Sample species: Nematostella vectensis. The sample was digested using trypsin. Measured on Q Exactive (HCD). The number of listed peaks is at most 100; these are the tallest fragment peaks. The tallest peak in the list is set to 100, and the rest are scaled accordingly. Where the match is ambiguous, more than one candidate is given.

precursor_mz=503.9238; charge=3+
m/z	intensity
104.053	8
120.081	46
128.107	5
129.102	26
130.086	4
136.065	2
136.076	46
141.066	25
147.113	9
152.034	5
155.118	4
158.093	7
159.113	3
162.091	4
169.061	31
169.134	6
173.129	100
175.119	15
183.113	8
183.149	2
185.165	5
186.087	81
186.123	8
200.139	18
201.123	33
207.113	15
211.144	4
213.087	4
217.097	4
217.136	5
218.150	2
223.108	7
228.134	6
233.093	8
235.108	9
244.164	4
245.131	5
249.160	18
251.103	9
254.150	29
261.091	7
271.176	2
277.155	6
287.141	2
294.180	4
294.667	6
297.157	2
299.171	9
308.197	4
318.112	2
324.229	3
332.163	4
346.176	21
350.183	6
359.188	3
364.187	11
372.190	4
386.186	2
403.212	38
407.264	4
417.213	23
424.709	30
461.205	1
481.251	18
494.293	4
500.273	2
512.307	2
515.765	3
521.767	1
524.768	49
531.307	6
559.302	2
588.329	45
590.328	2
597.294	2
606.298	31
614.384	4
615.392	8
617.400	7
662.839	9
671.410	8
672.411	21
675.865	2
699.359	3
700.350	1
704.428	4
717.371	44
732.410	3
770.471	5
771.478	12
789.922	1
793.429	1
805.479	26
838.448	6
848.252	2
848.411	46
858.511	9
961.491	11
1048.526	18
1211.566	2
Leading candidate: ANLYSLMEGKPMR
Probability correct: 0.99
Next best: none close
Precursor mass error: +1.1 ppm | Explained intensity: 68% | Neutral mass: 1508.750 Da | Stretches of unproven order: A1-N2, P11-M12
Peaks accounted for: 175.12 = y1, 403.21 = y3, 531.31 = y4, 588.33 = y5, 294.67 = y5^2, 717.37 = y6, 359.19 = y6^2, 848.41 = y7, 424.71 = y7^2, 961.49 = y8, 481.25 = y8^2, 1048.53 = y9, 524.77 = y9^2, 606.30 = y10^2, 662.84 = y11^2, 186.09 = b2, 299.17 = b3, 386.19 = y3-NH3, 699.36 = y6-H2O, 700.35 = y6-NH3, 350.18 = y6-H2O^2, 515.77 = y9-H2O^2, 597.29 = y10-H2O^2, 169.06 = b2-NH3, 158.09 = a2, 271.18 = a3, 173.13 = int(SL-CO), 183.11 = int(SL-H2O), 186.12 = int(GK), 200.14 = int(NL-CO), 201.12 = int(SL), 217.14 = int(LM-CO), 223.11 = int(YS-CO), 228.13 = int(NL), 233.09 = int(YS-H2O), 245.13 = int(LM), 249.16 = int(LY-CO), 251.10 = int(YS), 261.09 = int(ME), 277.16 = int(LY), 318.11 = int(MEG), 332.16 = int(SLM), 346.18 = int(LYS-H2O), 364.19 = int(LYS), 461.21 = int(SLME), 104.05 = imm M, 136.08 = imm Y